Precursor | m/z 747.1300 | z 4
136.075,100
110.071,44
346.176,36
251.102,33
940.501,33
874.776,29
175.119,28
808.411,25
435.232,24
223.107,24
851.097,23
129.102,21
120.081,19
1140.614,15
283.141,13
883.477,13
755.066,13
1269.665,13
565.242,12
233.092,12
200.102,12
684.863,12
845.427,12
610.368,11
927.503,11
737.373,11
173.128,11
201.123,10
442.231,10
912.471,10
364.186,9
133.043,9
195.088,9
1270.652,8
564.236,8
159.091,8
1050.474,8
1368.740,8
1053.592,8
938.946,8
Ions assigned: {"175.12": "y1 +R", "883.48": "y7", "940.50": "y8 +G", "1053.59": "y9 +I", "1140.61": "y10 +S", "1269.67": "y11 +E", "1368.74": "y12 +V", "684.86": "y12(2+)", "755.07": "y22(3+)", "808.41": "y23(3+) +C(cam)", "874.78": "y25(3+) +AQ", "912.47": "y26(3+) +I", "251.10": "b2 +YS", "364.19": "b3 +I", "851.10": "b25(3+)", "233.09": "b2-H2O", "346.18": "b3-H2O", "223.11": "a2", "173.13": "SI-CO internal", "195.09": "GH internal", "200.10": "AQ internal", "201.12": "SI internal", "283.14": "PGQ internal", "110.07": "Imm-H", "133.04": "Imm-C(cam)", "136.08": "Imm-Y"}
Suggested sequence: YSIAQC(cam)GGRVPGQSGVVESIGHPTLPYR
Reliability: 0.90
Also possible: none in contention
Mods: carbamidomethylation on C6; Precursor mass error: -0.6 ppm; Share of listed intensity explained: 76%; Cleavages seen: 12 of 27; Species: Homo sapiens; Observed mass: 2984.491 Da

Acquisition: organism=Homo sapiens. Experimental condition: material: urine; clinical group: healthy; extract: protein fraction (ultrafiltration retentate, digested); fraction: fraction 7-9; method: LC-MS/MS, Q Exactive. Fragmentation was done with HCD.